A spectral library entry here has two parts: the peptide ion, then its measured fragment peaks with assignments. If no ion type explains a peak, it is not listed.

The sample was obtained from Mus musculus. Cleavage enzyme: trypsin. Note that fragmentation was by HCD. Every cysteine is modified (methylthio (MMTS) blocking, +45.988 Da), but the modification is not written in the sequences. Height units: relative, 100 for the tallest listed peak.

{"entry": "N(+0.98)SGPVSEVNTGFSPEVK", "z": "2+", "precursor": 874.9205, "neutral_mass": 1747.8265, "masses": [147.1128, 155.0814, 169.1335, 197.1283, 227.1020, 242.0769, 246.1807, 284.1607, 314.1351, 326.1701, 339.1301, 413.2045, 428.2142, 438.2006, 456.2094, 472.2763, 525.2296, 541.3027, 559.3076, 654.2695, 672.2855, 745.3800, 763.4011, 771.3531, 773.8950, 864.4472, 866.4127, 978.4876, 1077.5559, 1206.5977, 1275.6229, 1293.6301, 1392.6954, 1489.7401], "heights": [14.0, 16.5, 29.0, 13.1, 11.7, 4.9, 21.7, 6.2, 5.6, 9.9, 5.4, 4.3, 20.3, 5.1, 13.6, 72.4, 5.2, 4.0, 34.2, 4.6, 6.1, 5.2, 30.2, 5.3, 4.5, 27.9, 4.0, 53.8, 45.6, 42.4, 10.9, 100.0, 13.0, 4.5], "annotation": ["y1", "int GP", "int PV-CO", "int PV", "int PE", "b3-H2O", "y2", "int PVS", "int SPE", "int PEV", "b4-H2O", "int PVSE", "a5", "b5-H2O", "b5", "y4", "b6-H2O", "y5-H2O", "y5", "b7-H2O", "b7", "y14^2", "y7", "b8", "y15^2", "y8", "prec-NH3^2", "y9", "y10", "y11", "y12-H2O", "y12", "y13", "y14"]}
Certainty: 0.99

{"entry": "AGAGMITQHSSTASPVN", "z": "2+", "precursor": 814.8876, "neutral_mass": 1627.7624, "masses": [169.1336, 185.0918, 197.1283, 232.1290, 257.1241, 284.1608, 312.1516, 329.1818, 388.1656, 416.2140, 473.2542, 501.2520, 584.2836, 641.7972, 839.4141, 867.4153, 954.4431, 1023.4612, 1041.4835, 1124.5117, 1128.5221, 1142.5208, 1195.5500, 1213.5629, 1282.5840, 1300.5963, 1496.7188], "heights": [50.1, 7.3, 63.2, 14.5, 3.4, 9.3, 6.3, 100.0, 14.5, 28.5, 4.5, 3.7, 3.8, 16.0, 4.8, 16.9, 10.2, 4.5, 13.9, 14.6, 10.0, 16.8, 19.2, 23.2, 70.5, 62.3, 4.2], "annotation": ["int PV-CO", "int SP", "int PV", "y2", "b4", "int SPV", "y3-NH3", "y3", "b5", "y4", "a6", "b6", "b7-H2O", "b14-H2O^2", "a9", "b9", "b10", "b11-H2O", "b11", "b12-H2O", "y11", "b12", "b13-H2O", "b13", "b14-H2O", "b14", "b16"]}
Certainty: 0.99